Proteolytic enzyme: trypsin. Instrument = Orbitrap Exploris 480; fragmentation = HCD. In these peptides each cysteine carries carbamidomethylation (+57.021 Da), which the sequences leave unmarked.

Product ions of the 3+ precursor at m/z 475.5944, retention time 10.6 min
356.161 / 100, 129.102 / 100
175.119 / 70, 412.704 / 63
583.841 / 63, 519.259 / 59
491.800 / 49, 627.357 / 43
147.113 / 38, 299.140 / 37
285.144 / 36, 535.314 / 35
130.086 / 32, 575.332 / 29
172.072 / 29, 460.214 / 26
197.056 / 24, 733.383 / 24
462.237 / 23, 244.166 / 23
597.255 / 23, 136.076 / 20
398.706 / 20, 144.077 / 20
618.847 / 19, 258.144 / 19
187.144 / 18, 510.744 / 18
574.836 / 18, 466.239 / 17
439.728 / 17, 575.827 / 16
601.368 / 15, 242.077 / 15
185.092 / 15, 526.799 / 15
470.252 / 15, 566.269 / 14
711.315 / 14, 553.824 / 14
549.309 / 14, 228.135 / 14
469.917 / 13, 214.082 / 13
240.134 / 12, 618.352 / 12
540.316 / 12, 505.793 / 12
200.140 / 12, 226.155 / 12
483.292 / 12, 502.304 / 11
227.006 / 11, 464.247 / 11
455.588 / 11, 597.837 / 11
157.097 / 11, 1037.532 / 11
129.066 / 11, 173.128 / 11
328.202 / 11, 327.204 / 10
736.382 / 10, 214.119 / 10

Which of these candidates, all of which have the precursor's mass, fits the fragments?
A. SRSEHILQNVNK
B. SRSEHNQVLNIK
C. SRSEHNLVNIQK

C fits best. Count of matched b and y ions: 3 for A, 6 for B and 9 for C.

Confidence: high
Interpreted peaks: 356.161 [b6++] | 129.102 [y1-H2O] | 412.704 [b7++] | 519.259 [b9++] | 147.113 [y1] | 299.140 [b5++] | 130.086 [y1-NH3] | 460.214 [b4] | 462.237 [b8++] | 258.144 [y2-NH3] | 510.744 [b9-NH3++] | 601.368 [y5] | 470.252 [prec-NH3+++ iso1] | 711.315 [b6] | 469.917 [prec-NH3+++] | 327.204 [internal NLV]